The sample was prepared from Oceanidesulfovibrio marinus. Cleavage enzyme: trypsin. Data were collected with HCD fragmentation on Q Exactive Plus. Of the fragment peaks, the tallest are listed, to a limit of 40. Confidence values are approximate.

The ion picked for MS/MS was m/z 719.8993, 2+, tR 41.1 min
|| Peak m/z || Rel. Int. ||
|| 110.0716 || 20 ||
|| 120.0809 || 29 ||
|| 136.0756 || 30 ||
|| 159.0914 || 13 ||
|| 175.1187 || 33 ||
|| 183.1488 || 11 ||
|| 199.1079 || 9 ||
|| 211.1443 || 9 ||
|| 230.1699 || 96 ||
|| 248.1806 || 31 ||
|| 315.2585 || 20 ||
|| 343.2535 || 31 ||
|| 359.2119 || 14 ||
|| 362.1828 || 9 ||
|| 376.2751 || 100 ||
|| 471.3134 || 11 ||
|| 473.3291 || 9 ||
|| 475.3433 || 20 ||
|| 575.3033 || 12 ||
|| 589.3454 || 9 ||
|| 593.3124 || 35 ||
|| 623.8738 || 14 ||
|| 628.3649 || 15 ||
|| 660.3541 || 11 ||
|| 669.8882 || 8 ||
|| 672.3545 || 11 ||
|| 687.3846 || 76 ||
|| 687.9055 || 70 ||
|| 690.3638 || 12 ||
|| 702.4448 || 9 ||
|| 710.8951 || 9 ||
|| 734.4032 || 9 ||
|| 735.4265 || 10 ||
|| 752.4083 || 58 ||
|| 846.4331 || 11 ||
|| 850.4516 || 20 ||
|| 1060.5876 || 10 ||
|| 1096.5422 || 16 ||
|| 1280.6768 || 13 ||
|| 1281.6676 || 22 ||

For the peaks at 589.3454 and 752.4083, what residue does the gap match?
Subtraction gives 163.0629, which matches the residue mass of tyrosine (Y) (163.0633).

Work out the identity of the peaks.
120.0809 [Imm-F]; 136.0756 [Imm-Y]; 175.1187 [y1]; 230.1699 [tag ion]; 315.2585 [a1]; 343.2535 [b1]; 362.1828 [y3-NH3]; 471.3134 [b2]; 589.3454 [y5]; 687.3846 [b4]; 710.8951 [prec-H2O++]; 752.4083 [y6]; 850.4516 [b5]; 1060.5876 [b7]; 1096.5422 [y9]

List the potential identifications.
(tmt)-IQTDYPIFGR
Chance of being right: 99%